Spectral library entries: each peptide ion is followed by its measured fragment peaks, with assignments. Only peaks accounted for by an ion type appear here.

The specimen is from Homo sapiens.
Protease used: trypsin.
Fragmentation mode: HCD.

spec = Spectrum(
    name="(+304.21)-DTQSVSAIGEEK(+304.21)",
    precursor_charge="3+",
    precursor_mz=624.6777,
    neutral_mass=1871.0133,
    peak_mz=np.array([159.076, 305.213, 420.240, 451.318, 521.288, 562.350, 580.361, 603.341, 649.346, 709.404, 718.367, 736.377, 748.413, 766.424, 835.446, 879.509, 904.466, 922.477, 975.504, 993.514]),
    ab=np.array([9, 34, 21, 73, 21, 12, 53, 13, 60, 22, 59, 62, 8, 100, 15, 16, 27, 19, 18, 30]),
    label=["SA internal", "cleaved tag", "b1", "y1", "b2", "y2-18", "y2", "y9-18^2+", "b3", "y3", "b4-18", "b4", "y4-18", "y4", "b5", "y5", "b6-18", "b6", "b7-18", "b7"]
)
Estimated confidence: 99%

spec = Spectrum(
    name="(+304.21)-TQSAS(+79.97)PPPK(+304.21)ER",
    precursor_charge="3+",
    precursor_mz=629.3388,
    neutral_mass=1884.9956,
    peak_mz=np.array([158.092, 175.118, 305.213, 406.260, 417.259, 465.786, 505.308, 505.801, 514.313, 534.319, 596.679, 621.350, 664.393, 692.390, 761.408, 833.514, 913.540, 930.566, 1027.618, 1096.639, 1167.675]),
    ab=np.array([4, 22, 8, 7, 5, 12, 3, 3, 82, 10, 100, 11, 3, 7, 59, 7, 6, 11, 15, 4, 5]),
    label=["y1-17", "y1", "cleaved tag", "b1", "y4^2+", "y5^2+", "y6-18^2+", "y6-17^2+", "y6^2+", "b2", "prec-98^3+", "b3", "a4", "b4", "b5-98", "y4", "y5-17", "y5", "y6", "y7-98", "y8-98"]
)
Estimated confidence: 99%

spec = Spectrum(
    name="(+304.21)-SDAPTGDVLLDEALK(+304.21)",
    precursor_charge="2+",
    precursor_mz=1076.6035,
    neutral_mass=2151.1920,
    peak_mz=np.array([305.213, 371.155, 392.246, 451.318, 507.272, 564.403, 578.309, 635.439, 764.481, 879.509, 948.456, 1047.524, 1068.095, 1160.607, 1161.608, 1162.617]),
    ab=np.array([48, 17, 12, 100, 81, 23, 41, 19, 17, 15, 38, 18, 24, 11, 13, 16]),
    label=["cleaved tag", "PTGD internal", "b1", "y1", "b2", "y2", "b3", "y3", "y4", "y5", "b7", "b8", "prec-17^2+", "b9", "b9 isotope", "b9 2nd isotope"]
)
Estimated confidence: 99%